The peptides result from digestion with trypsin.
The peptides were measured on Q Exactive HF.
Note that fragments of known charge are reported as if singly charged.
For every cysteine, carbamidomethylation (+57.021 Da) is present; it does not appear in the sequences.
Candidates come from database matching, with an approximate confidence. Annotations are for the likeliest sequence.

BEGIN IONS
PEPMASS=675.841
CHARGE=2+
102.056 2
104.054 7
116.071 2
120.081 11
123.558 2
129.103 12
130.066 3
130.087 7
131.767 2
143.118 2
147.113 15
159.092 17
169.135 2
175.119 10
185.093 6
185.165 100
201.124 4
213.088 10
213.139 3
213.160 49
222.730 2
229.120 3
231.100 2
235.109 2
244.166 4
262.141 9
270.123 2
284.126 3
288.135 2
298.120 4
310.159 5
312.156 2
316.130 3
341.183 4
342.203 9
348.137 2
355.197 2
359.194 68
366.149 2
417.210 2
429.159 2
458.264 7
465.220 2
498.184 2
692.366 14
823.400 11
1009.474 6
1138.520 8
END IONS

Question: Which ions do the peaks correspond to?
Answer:
147.113: y1
262.141: y2
359.194: y3
458.264: y4
692.366: y6
823.400: y7
1009.474: y8
1138.520: y9
213.160: b2
342.203: b3
129.103: y1-18
130.087: y1-17
341.183: y3-18
185.165: a2
185.093: internal PD-28
201.124: internal VE-28
213.088: internal PD
229.120: internal VE
235.109: internal SF
288.135: internal EW-28
298.120: internal EW-18
312.156: internal VPD
316.130: internal EW
348.137: internal MSF-18
366.149: internal MSF
465.220: internal MSFV
102.056: Imm-E
104.054: Imm-M
120.081: Imm-F
159.092: Imm-W

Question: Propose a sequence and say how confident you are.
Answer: IVEWMSFVPDK 0.99

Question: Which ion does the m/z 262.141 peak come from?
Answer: The peak at m/z 262.141 is y2: the last 2 residues (DK), charge 1+.